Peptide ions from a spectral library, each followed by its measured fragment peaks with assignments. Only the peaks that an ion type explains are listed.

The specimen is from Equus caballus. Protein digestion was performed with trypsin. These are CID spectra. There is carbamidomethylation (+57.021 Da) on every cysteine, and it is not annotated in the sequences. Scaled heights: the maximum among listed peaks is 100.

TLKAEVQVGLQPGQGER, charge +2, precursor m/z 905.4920
84.080=22[K-17 immonium]  187.147=26[a2]
343.234=13[b3]  414.268=24[b4]
489.243=11[y4]  543.312=36[b5]
626.287=10[y6-17]  642.382=12[b6]
643.315=100[y6]  771.364=17[y7]
869.516=9[b8]  884.452=11[y8]
896.974=30[precursor-17^2]  941.480=46[y9]
1039.607=9[b10]  1040.547=47[y10]
1167.679=30[b11]  1168.592=20[y11]
1267.682=13[y12]  1268.684=16[y12 13C]
1396.710=18[y13]  1449.829=11[b14]
1467.747=11[y14]
How sure: 0.99

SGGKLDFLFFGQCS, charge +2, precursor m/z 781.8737
84.081=12[K-17 immonium]  86.096=19[L/I immonium]
101.072=7[Q immonium]  120.081=31[F immonium]
133.043=20[C(cam) immonium]  186.089=11[int GQ]
248.072=8[y2-18]  266.081=100[y2]
330.179=8[b4]  333.155=14[int FGQ]
346.115=19[int GQC]  376.132=26[y3-18]
434.128=16[y4-17]  443.263=13[b5]
451.158=30[y4]  480.225=9[int FFGQ]
556.791=7[b10^2]  558.288=17[b6]
581.199=8[y5-17]  598.232=32[y5]
649.327=9[b12^2]  705.352=23[b7]
729.350=9[b13^2]  745.301=18[y6]
773.364=22[precursor-17^2]  800.422=6[b8-18]
818.446=28[b8]  858.386=10[y7]
965.510=25[b9]  1112.572=18[b10]
1297.650=12[b12]  1298.659=15[b12 13C]
How sure: 0.99

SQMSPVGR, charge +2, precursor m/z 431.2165
60.044=37[a1]  104.051=5[M immonium]
157.107=5[y1-18]  175.119=17[y1]
214.633=12[y4^2]  216.098=96[b2]
347.138=35[b3]  416.162=23[b4-18]
422.703=44[precursor-17^2]  428.259=65[y4]
434.170=7[b4]  515.294=50[y5]
646.334=100[y6]  757.370=6[y7-17]
How sure: 0.95